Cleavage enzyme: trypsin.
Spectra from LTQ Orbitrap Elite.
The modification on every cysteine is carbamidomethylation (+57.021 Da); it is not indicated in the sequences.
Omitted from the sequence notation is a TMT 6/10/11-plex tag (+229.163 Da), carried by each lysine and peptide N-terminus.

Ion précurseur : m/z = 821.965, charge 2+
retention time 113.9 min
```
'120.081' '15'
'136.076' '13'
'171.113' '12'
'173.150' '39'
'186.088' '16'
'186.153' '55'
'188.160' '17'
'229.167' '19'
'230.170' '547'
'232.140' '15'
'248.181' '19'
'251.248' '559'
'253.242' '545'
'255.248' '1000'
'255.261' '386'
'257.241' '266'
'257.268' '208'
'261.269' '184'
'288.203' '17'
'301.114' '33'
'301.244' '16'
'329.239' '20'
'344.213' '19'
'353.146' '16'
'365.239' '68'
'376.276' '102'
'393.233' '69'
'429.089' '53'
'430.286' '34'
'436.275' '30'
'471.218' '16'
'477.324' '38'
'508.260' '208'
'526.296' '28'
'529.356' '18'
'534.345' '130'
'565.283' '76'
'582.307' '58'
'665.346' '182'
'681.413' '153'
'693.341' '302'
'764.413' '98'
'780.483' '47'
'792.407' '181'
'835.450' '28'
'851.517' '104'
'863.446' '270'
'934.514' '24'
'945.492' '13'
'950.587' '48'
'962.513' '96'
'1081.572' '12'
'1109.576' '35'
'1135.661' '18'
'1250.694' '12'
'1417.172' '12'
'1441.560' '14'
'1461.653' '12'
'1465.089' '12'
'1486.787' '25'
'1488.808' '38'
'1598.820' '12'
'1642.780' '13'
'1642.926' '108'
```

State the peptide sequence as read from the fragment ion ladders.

For the precursor at m/z 821.965 in charge state 2+, the neutral mass is 1641.915 Da.

y series read C-terminus first; origin at water plus a proton (19.018):
y1 376.276: +357.258 = K(+229.16)
y2 477.324: +101.048 = T
y3 534.345: +57.021 = G
y4 681.413: +147.068 = F
y5 780.483: +99.070 = V
y6 851.517: +71.034 = A
y7 950.587: +99.070 = V
y9 1135.661: +185.074 = maybe A + N, or G + Q; order not shown
y10 1250.694: +115.033 = D
What remains between the final y ion and the whole peptide (MH+)? 392.23 = Y with the terminal +229.16

b series, read from the N-terminus, starting from a proton (1.007):
b1 393.233: +392.226 = Y with the terminal +229.16
b2 508.260: +115.027 = D
b3 565.283: +57.023 = G
b4 693.341: +128.058 = Q
b5 792.407: +99.066 = V
b6 863.446: +71.039 = A
b7 962.513: +99.067 = V
b8 1109.576: +147.063 = F
MH+ - H2O - last b ion: 515.34 = a gap, left open

Match: YDGQVAVFGTK, calculated mass 1641.913 Da.

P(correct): 99%
Fragment annotation: 230.17 intact tag; 693.34 b4; 863.45 b6; 508.26 b2; 665.35 a4; 792.41 b5; 681.41 y4; 534.35 y3; 1642.93 precursor; 851.52 y6; 376.28 y1; 764.41 a5; 962.51 b7; 565.28 b3; 393.23 b1; 365.24 a1; 950.59 y7; 780.48 y5; 477.32 y2; 1109.58 b8; 301.11 internal DGQ; 835.45 a6; 934.51 a7; 1135.66 y9; 120.08 Imm-F; 136.08 Imm-Y; 945.49 b7-NH3; 1250.69 y10